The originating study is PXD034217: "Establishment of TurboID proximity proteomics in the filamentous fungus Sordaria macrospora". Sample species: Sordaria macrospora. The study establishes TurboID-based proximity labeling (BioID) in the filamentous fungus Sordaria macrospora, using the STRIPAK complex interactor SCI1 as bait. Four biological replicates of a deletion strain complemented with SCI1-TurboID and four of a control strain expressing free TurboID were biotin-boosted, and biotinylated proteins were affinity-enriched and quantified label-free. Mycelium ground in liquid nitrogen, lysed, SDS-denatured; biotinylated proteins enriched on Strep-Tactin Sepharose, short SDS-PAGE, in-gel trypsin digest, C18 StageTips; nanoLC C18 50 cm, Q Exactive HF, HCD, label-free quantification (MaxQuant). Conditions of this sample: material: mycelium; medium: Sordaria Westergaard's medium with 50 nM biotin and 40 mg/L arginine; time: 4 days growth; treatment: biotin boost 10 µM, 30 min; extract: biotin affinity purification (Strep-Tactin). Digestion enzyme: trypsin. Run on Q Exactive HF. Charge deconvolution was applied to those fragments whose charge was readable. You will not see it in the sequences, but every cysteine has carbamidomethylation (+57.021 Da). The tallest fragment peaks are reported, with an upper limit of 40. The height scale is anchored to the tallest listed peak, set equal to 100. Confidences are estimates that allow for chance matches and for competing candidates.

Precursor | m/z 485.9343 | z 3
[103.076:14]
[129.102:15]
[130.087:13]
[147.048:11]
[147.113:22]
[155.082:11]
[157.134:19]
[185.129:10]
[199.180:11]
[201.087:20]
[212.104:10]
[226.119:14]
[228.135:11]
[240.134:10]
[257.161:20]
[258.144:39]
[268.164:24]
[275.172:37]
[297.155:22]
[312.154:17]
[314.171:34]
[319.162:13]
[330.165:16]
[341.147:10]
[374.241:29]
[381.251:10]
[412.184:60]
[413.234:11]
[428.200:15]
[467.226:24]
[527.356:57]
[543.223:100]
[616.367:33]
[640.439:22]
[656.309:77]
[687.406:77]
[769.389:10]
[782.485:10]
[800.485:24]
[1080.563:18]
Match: DPGAAMILAELVQK (confidence 99%)
Molecular formula: C64H110N16O20S
Precursor mass error: +0.5 ppm
Bonds covered: 9 of 13
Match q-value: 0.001
Protein's organism: Sordaria macrospora
Order taken from the database: D1-A4, E10-L11
Ions assigned:
ion	m/z
b6	543.22
y6	687.41
b7	656.31
b5	412.18
y2-NH3	258.14
y2	275.17
internal-LAE	314.17
y5	616.37
y3	374.24
y7	800.49
y1	147.11
internal-PGAA	297.16
y2-H2O	257.16
internal-AE	201.09
internal-LA-CO	157.13
internal-PGAAM	428.20
y1-H2O	129.10
internal-PGA	226.12
y1-NH3	130.09
internal-VQ	228.14
internal-PG	155.08
internal-LA	185.13
b8	769.39
y7-H2O	782.49
b4	341.15